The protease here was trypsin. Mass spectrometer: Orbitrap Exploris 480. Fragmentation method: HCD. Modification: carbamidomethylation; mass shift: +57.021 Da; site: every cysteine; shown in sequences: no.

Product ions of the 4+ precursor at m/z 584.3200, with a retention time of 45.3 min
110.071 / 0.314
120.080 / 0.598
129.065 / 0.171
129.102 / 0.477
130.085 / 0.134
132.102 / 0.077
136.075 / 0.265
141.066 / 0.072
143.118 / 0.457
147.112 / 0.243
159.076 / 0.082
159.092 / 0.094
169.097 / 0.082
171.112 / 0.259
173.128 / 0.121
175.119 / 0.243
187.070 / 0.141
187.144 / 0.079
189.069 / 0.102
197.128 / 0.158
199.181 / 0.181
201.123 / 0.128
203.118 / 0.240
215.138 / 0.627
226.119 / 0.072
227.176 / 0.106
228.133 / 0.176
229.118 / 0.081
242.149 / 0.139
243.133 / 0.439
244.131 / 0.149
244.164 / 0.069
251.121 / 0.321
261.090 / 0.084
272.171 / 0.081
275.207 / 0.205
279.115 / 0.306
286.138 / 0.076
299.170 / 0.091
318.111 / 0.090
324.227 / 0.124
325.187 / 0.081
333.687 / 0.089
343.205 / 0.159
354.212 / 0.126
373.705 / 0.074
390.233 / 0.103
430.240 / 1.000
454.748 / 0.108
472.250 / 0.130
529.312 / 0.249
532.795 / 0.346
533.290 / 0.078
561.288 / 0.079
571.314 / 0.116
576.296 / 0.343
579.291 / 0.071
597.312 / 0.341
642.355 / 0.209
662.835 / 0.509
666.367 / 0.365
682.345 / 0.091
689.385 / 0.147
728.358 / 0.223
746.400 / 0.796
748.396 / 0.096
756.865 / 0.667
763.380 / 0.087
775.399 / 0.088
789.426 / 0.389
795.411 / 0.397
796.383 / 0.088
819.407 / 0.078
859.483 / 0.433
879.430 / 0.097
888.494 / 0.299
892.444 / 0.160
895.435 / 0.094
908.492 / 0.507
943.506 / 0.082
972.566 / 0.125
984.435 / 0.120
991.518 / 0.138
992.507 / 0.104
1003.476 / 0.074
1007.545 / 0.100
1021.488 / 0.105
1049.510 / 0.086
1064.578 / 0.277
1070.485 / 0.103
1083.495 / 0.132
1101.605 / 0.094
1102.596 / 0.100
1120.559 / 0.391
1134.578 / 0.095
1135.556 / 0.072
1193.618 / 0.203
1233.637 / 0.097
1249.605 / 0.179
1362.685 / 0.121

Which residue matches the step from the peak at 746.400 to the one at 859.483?
The residue matching the gap of 113.083 is leucine or isoleucine (L/I), residue mass 113.084.

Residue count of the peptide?
22 residues.

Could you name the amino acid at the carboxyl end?
Lysine (K)

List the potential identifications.
IEAGIIHVGDEVEILGLGEDKK (99%)

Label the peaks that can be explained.
110.071  Imm-H
129.102  y1-H2O
130.085  y1-NH3
147.112  y1
215.138  a2
228.133  int GLG
243.133  b2
275.207  y2
373.705  y7²⁺
390.233  y3
576.296  y5
689.385  y6
746.400  y7
859.483  y8
908.492  b18²⁺
972.566  y9
1101.605  y10
1134.578  b11
1233.637  b12
1362.685  b13
Likely interfering peptide: AGLGMMEGVLEHVPSAR, charge 3, m/z 585.29; its peaks: b2 129.065, y1 175.119, b3 242.149, b4 299.170, y4 430.240, y6 666.367, y7 795.411, y10 1064.578, y11 1193.618